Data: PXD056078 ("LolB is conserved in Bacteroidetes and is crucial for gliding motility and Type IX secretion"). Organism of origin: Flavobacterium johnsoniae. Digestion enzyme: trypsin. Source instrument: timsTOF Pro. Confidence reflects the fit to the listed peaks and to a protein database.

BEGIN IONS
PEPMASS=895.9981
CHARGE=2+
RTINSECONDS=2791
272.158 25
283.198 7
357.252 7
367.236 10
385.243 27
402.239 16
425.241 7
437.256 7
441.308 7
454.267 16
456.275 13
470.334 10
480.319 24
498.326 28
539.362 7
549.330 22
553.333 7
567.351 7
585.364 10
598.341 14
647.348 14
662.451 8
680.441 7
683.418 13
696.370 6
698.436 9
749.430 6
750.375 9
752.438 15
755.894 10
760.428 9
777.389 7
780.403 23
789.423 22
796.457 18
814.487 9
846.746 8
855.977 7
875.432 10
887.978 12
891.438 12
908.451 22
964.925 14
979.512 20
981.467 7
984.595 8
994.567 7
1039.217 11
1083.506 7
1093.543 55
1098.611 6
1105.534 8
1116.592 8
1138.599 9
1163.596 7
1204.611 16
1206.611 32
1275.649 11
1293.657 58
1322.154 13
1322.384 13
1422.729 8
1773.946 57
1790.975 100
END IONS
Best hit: TIGLLSINAQSGSFINR
Estimated probability: 0.99
Alternatives: n/a
Elemental formula: C78H131N23O25 | Matched intensity: 54% | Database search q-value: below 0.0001 | Protein match: ATP-binding protein (Fjoh_3012, A5FFI7) | Precursor neutral mass: 1789.982 Da
Marked peaks: y3+ 402.239, y7+ 780.403, y8+ 908.451, y9+ 979.512, y10+ 1093.543, y11+ 1206.611, y12+ 1293.657, y14++ 760.428, b3+ 272.158, b4+ 385.243, b5+ 498.326, b6+ 585.364, b7+ 698.436, b11+ 1098.611, y8-NH3+ 891.438, y12-H2O+ 1275.649, b4-H2O+ 367.236, b5-H2O+ 480.319, b6-H2O+ 567.351, b7-H2O+ 680.441, b10-NH3+ 994.567, b12-NH3+ 1138.599, a5+ 470.334, prec+ 1790.975